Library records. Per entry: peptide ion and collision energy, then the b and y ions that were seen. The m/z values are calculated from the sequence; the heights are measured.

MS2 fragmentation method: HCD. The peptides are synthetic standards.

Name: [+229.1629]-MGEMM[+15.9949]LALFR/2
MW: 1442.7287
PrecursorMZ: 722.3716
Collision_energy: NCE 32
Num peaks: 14
175.119 100 y1
322.187 12 y2
361.211 46 b1
435.271 7 y3
506.309 10 y4
547.275 36 b3
619.393 12 y5
825.351 30 b5
897.469 11 y7
938.435 17 b6
1009.472 43 b7
1083.533 21 y9
1122.556 36 b8
1269.624 18 b9